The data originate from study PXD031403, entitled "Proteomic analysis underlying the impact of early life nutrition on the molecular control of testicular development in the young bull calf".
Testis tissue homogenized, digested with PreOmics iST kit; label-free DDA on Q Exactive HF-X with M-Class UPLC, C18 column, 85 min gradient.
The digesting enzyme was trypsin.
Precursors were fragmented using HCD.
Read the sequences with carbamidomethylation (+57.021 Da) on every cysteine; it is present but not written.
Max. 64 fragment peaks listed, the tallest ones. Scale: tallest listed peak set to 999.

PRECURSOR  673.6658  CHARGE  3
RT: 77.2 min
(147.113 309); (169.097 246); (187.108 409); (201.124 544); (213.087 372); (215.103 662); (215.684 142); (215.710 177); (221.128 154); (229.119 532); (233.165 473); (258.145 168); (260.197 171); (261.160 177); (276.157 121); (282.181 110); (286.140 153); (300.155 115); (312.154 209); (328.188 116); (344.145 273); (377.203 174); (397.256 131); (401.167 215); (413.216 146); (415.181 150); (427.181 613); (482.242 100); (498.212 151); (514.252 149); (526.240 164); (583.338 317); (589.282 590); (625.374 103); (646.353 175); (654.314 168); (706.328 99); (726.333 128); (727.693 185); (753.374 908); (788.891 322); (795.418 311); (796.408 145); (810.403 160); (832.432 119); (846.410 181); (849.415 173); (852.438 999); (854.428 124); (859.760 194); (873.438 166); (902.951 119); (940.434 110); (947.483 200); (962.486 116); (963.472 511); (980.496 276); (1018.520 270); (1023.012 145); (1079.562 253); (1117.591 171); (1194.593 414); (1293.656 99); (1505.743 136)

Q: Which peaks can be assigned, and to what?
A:
mz,ion
147.113,y1
169.097,int(AP)
187.108,a2
213.087,int(PD)
215.103,b2
260.197,y2
300.155,int(IDA)
312.154,int(PDV)
328.188,b3
344.145,int(DID)
397.256,y3
415.181,int(DIDA)
427.181,int(PDVD)
482.242,y8-NH3++
514.252,b5
583.338,y4
589.282,y10-NH3++
654.314,int(PDVDVQ)
726.333,b7
753.374,y13++
788.891,y14++
795.418,y6
846.410,y15++
852.438,y7
902.951,y16++
940.434,b9
962.486,y8-H2O
963.472,y8-NH3
980.496,y8
1079.562,y9
1194.593,y10
1293.656,y11
1505.743,y13

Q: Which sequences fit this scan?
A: VDIDAPDVDVQGPDWHLK
Assignment confidence: 99%
Probable co-eluting peptide: EVVADSVWVDVK/2 at m/z 673.36, with b2 229.119, y5 646.353, y8 947.483, y9 1018.520, y10 1117.591